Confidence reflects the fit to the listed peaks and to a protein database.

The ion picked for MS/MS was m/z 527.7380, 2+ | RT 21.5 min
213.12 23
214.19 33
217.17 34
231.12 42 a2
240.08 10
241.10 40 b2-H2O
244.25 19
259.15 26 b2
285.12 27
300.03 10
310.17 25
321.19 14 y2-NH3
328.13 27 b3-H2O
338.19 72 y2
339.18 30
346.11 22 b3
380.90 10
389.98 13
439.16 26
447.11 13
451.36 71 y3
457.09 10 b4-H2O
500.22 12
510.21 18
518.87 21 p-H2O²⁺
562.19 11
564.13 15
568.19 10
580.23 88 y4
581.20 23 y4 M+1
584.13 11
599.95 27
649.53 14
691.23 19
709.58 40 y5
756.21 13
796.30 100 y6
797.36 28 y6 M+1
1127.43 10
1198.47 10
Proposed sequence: EESEELYR
Estimated confidence: 99%
Calculated monoisotopic mass: 1053.4615 Da
Matched intensity: 58%
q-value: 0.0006
Species: Bacillus subtilis
Measured neutral mass: 1053.461 Da
Order not shown by the fragments: Y7-R8

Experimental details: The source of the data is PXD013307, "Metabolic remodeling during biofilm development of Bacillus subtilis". The sample was sourced from Bacillus subtilis subsp. subtilis NCIB 3610 = ATCC 6051 = DSM 10. Sample details: strain: NCIB 3610; material: pellicle biofilm cells; time: 32 h. Enzyme used for proteolysis: trypsin. These are HCD spectra. Fragment m/z values are accurate only to about 0.5.